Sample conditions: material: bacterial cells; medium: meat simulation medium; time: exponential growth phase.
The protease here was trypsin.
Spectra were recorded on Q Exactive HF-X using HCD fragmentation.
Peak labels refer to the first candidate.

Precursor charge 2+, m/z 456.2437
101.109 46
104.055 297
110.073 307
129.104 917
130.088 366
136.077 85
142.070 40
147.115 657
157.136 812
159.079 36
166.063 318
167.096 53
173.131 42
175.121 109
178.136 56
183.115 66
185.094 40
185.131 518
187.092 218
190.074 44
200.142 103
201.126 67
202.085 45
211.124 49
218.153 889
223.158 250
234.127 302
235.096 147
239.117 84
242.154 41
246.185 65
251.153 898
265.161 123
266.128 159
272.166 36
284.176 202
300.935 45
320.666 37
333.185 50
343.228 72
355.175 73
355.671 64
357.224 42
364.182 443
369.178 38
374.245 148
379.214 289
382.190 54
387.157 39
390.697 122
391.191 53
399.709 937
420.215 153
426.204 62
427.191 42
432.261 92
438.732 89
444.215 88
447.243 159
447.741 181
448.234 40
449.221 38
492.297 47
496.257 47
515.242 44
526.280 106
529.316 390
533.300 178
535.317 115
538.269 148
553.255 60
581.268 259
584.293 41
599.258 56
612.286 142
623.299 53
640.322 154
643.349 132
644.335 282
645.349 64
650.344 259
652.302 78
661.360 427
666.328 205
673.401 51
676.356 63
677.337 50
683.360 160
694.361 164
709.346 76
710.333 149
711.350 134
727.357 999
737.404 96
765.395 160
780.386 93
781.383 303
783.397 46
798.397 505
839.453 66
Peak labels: 147.12 = y1; 284.18 = y2; 526.28 = y4; 640.32 = y5; 320.67 = y5 2+; 727.36 = y6; 364.18 = y6 2+; 798.40 = y7; 185.13 = b2; 272.17 = b3; 129.10 = y1-H2O; 130.09 = y1-NH3; 623.30 = y5-NH3; 709.35 = y6-H2O; 710.33 = y6-NH3; 355.18 = y6-H2O 2+; 355.67 = y6-NH3 2+; 780.39 = y7-H2O; 390.70 = y7-H2O 2+; 391.19 = y7-NH3 2+; 369.18 = b4-NH3; 157.14 = a2; 447.24 = precursor-H2O 2+; 101.11 = immonium K; 110.07 = immonium H; 447.74 = precursor-H2O 2+ isotope
Match: LASNNQHK (0.99)
Chemical formula: C37H62N14O13
Calculated mass: 910.4621 Da
Mass error: +11.8 ppm
Share of listed intensity explained: 39%
Observed mass: 910.473 Da
Peptide ends: one end was not made by the enzyme
Residues whose order the peaks leave open: N5-Q6